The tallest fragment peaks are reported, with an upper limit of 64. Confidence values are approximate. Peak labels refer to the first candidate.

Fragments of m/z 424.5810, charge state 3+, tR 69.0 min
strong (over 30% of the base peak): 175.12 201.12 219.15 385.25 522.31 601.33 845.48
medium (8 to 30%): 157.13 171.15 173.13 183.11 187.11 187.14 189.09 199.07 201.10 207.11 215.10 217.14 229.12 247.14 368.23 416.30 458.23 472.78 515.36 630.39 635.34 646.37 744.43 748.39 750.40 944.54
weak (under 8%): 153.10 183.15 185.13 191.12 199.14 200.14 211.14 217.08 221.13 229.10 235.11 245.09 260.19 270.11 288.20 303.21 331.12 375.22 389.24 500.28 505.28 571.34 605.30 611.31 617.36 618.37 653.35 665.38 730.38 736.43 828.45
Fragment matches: 845.48 = y7+ | 175.12 = y1+ | 522.31 = y9++ | 201.12 = a2+ | 744.43 = y6+ | 229.12 = b2+ | 630.39 = y5+ | 515.36 = y4+ | 944.54 = y8+ | 416.30 = y3+ | 472.78 = y8++ | 331.12 = internal TND | 828.45 = y7-NH3+ | 200.14 = y3-NH3++ | 303.21 = y2+
Possible identities:
  LDVVTNDVLKR (99%)
Elemental formula: C55H98N16O18; Theoretical neutral mass: 1270.7245 Da; Explained intensity: 32%; Bond coverage: 9 of 10; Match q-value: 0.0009; Neutral mass: 1270.721 Da

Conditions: Proteolysis: trypsin. Data acquired on Q Exactive.